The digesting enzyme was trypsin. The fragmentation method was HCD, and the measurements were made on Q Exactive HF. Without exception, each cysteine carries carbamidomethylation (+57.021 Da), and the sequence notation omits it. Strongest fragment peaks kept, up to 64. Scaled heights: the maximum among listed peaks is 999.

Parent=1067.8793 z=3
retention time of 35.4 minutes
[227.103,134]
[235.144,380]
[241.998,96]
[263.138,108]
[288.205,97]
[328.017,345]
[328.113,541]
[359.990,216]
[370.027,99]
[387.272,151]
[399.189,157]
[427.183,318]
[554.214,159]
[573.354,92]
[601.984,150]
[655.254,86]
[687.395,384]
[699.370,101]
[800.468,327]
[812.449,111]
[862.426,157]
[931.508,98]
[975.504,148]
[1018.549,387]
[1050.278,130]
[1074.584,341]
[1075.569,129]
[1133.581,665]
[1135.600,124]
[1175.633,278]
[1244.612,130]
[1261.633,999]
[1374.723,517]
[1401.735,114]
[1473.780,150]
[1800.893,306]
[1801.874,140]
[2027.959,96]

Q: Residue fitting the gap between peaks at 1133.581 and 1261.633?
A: gap=128.052; residue=glutamine (Q); residue mass=128.059

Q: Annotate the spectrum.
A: {"227.103": "int. PE", "235.144": "a2", "263.138": "b2", "288.205": "y2", "328.113": "int. PDD", "387.272": "y3", "427.183": "int. PDDV", "554.214": "int. PEPDD", "573.354": "y4", "687.395": "y5", "800.468": "y6", "862.426": "b7", "931.508": "y7", "975.504": "b8", "1018.549": "y8", "1074.584": "b9", "1133.581": "y9", "1175.633": "b10", "1244.612": "y10-17", "1261.633": "y10", "1374.723": "y11", "1401.735": "b12", "1473.780": "y12", "1800.893": "y15"}

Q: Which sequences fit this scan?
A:
1. YVIDKNEIVTPEPDDVIQDSMLNWVIR [very strong]

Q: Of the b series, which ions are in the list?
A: b2, b7, b8, b9, b10 and b12.

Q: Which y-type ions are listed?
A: y2, y3, y4, y5, y6, y7, y8, y9, y10, y11, y12 and y15.

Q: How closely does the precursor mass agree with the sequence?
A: That is an error of +3.0 ppm, since the calculated m/z is 1067.8761.

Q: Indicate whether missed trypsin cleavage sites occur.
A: 1 left uncut: after K5.